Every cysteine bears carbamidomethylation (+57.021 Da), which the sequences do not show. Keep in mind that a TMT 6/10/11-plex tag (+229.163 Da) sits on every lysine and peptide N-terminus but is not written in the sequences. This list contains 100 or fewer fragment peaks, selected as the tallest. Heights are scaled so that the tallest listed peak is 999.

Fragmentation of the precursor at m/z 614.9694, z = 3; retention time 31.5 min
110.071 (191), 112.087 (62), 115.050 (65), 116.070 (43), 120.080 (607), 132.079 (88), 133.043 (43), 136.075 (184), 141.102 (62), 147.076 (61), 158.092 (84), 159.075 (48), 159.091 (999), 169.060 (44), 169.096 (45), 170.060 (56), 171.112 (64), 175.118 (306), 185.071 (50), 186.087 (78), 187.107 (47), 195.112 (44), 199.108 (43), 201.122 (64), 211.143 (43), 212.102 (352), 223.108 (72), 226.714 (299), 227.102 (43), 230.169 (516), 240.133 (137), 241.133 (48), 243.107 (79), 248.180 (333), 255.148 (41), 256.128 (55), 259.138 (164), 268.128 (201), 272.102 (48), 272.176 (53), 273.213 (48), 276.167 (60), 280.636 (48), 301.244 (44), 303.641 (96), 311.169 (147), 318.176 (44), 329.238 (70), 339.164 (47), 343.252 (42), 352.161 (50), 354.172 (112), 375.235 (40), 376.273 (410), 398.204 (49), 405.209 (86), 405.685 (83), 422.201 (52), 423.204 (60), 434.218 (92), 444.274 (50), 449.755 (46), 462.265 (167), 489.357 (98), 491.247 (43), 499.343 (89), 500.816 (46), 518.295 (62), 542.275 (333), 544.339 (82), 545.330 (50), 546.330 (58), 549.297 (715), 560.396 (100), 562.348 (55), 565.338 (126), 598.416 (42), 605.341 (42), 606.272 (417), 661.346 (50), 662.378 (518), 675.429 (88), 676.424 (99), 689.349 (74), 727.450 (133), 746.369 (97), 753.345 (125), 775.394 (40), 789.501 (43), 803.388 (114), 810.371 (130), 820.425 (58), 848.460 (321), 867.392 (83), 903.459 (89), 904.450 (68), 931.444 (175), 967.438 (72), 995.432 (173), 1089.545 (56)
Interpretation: GM[Oxidation]GDFGGQWLSSVTR
Posterior probability: 99%
Precursor mass error: -3.8 ppm | Observed mass: 1841.886 Da | Residues whose order the peaks leave open: G1-M2
Peak labels:
y1	175.118
y2	276.167
y3	375.235
y4	462.265
y5	549.297
y6	662.378
y7	848.460
b2	434.218
b3	491.247
b4	606.272
b5	753.345
b6	810.371
b7	867.392
b8	995.432
y1-17	158.092
y2-17	259.138
b4-64	542.275
b5-64	689.349
b6-64	746.369
b7-64	803.388
b8-64	931.444
a8	967.438
internal GGQ	243.107
R-17 immonium	112.087
F immonium	120.080
W immonium	159.091
tag ion	230.169

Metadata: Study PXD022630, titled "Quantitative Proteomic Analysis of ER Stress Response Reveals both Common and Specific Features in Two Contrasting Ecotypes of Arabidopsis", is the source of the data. The origin of the sample is Arabidopsis thaliana. Recorded for this sample: material: whole seedlings. The digest was prepared with trypsin. MS/MS on Q Exactive, fragmentation by HCD.